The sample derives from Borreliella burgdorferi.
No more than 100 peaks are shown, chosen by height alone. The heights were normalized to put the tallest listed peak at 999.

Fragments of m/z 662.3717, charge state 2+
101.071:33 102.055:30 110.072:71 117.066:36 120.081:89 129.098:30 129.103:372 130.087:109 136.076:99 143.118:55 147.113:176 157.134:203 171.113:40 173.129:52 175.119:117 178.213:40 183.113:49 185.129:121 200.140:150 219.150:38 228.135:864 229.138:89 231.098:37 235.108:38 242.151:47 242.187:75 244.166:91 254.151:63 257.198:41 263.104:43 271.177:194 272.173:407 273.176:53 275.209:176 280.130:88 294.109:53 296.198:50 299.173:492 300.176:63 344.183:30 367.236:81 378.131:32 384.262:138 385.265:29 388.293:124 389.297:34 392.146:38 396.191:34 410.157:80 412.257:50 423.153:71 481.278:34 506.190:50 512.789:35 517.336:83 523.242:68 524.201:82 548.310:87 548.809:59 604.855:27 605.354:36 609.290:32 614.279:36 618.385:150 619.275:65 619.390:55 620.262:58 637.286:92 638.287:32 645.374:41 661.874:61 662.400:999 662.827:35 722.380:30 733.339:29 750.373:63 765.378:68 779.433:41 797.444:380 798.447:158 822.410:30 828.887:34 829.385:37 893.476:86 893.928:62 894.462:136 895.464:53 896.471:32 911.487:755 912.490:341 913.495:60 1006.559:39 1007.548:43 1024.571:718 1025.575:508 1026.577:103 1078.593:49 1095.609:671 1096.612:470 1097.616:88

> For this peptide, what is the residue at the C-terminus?
The residue is lysine (K).

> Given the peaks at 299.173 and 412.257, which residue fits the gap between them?
Gap: 113.084 | Match: leucine or isoleucine (L/I) | Residue mass: 113.084

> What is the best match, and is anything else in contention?
NLAIVMKT(ph)ILK (98%)

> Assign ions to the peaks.
129.10: y1-H2O, 130.09: y1-NH3, 147.11: y1, 200.14: a2, 228.14: b2, 229.14: b2 isotope, 242.19: y2-H2O, 271.18: a3, 299.17: b3, 300.18: b3 isotope, 384.26: a4, 385.27: a4 isotope, 412.26: b4, 605.35: y10(2+)

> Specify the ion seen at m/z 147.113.
The signal at m/z 147.113 corresponds to y1, namely the last residue (K), charge 1+.

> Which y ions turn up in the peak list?
y1 and y10.

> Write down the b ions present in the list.
b2, b3 and b4.